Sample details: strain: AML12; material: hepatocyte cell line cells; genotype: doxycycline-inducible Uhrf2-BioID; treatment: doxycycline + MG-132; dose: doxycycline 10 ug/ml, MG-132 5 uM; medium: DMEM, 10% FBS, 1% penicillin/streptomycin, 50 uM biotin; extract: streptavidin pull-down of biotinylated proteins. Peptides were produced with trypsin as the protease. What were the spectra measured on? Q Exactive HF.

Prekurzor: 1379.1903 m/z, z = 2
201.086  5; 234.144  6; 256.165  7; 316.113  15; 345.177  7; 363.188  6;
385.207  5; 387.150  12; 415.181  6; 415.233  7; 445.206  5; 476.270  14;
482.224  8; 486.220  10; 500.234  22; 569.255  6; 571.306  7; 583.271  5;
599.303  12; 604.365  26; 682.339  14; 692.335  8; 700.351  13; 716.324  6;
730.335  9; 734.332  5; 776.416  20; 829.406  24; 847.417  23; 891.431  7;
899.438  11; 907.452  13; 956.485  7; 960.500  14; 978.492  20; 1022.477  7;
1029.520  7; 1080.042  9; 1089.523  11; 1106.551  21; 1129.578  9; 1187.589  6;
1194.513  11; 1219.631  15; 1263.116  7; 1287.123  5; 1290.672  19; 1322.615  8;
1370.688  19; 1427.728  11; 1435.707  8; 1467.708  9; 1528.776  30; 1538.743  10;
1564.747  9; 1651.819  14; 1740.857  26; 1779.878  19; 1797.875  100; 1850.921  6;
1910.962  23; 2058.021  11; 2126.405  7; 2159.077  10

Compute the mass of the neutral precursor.
First m/z − 1.00728, then × 2: 2756.366 Da.

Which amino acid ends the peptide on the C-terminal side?
That is lysine (K).

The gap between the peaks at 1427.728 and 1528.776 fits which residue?
The peaks are 101.048 apart, matching threonine (T) with residue mass 101.048.

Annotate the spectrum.
201.086: int. AE, 234.144: y2, 256.165: b3, 316.113: int. AED, 345.177: y3-H2O, 363.188: y3, 385.207: b4, 387.150: int. AAED, 415.181: int. AEDV, 415.233: int. FIGP, 476.270: y4, 482.224: b5-H2O, 500.234: b5, 571.306: a6, 599.303: b6, 604.365: y5, 682.339: b7-H2O, 700.351: b7, 776.416: y7, 829.406: b8-H2O, 847.417: b8, 899.438: y17^2+, 907.452: y8, 960.500: b9, 978.492: y9, 1029.520: y19^2+, 1080.042: y20^2+, 1089.523: y10-NH3, 1106.551: y10, 1129.578: y21^2+, 1219.631: y11, 1287.123: y24^2+, 1290.672: y12, 1370.688: parent-NH3^2+, 1427.728: y13, 1467.708: b14, 1528.776: y14, 1538.743: b15, 1651.819: b16, 1740.857: y16, 1779.878: b17, 1797.875: y17, 1850.921: b18, 1910.962: y18, 2058.021: y19, 2159.077: y20

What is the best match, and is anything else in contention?
LAAEDVTFIGPDTHAIQAMGDKIESK
Estimated probability: 99%
Lower-ranked matches: none in contention

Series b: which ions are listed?
b3, b4, b5, b6, b7, b8, b9, b14, b15, b16, b17 and b18.

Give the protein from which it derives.
Propionyl-CoA carboxylase alpha chain, mitochondrial (Pcca, Q91ZA3), residues 152 to 177.